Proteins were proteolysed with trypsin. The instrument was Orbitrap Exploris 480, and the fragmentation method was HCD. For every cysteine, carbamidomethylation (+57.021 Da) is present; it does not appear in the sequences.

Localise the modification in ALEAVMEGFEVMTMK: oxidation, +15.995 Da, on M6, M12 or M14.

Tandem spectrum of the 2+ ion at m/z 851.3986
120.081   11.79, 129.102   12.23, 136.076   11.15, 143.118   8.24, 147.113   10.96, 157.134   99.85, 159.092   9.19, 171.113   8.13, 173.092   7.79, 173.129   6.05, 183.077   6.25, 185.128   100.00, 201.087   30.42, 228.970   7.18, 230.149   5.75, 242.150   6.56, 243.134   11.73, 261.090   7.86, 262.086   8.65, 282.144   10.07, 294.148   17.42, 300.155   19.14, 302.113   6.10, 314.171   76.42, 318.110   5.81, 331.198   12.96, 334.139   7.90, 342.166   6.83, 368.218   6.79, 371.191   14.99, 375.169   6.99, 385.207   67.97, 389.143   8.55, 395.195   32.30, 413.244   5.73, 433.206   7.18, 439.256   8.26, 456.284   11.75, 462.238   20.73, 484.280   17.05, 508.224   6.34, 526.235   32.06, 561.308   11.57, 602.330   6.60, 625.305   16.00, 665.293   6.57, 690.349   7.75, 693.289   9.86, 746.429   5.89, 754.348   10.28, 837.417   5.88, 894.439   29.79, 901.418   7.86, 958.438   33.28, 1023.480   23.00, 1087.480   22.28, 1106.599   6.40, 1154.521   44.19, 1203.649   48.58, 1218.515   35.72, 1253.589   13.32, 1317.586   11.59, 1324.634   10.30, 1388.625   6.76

The assignment to M14 agrees with y2+ at 294.148 and y3+ at 395.195, while the assignment to M12 does not. With the modification on M14 there is a fit to y3+ at 395.195, y4+ at 526.235 and y8+ at 958.438; with it on M6 there is not. Assigned site M14: ALEAVMEGFEVMTM[Oxidation]K.

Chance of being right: 99%
Interpreted peaks: 120.081: imm. F, 129.102: y1-H2O+, 143.118: int(AV-CO), 147.113: y1+, 157.134: a2+, 171.113: int(AV), 173.092: int(EA-CO), 183.077: int(EA-H2O), 185.128: b2+, 201.087: int(EA), 230.149: y2-CH4SO+, 243.134: int(LE), 261.090: int(ME), 282.144: int(EAV-H2O), 294.148: y2+, 300.155: int(EAV), 314.171: b3+, 318.110: int(MEG), 331.198: y3-CH4SO+, 334.139: int(EGF), 385.207: b4+, 395.195: y3+, 433.206: int(GFEV), 456.284: a5+, 462.238: y4-CH4SO+, 484.280: b5+, 508.224: y4-H2O+, 526.235: y4+, 561.308: y5-CH4SO+, 625.305: y5+, 690.349: y6-CH4SO+, 754.348: y6+, 837.417: y7-CH4SO+, 894.439: y8-CH4SO+, 901.418: y7+, 958.438: y8+, 1023.480: y9-CH4SO+, 1087.480: y9+, 1154.521: y10-CH4SO+, 1218.515: y10+, 1253.589: y11-CH4SO+, 1317.586: y11+, 1324.634: y12-CH4SO+, 1388.625: y12+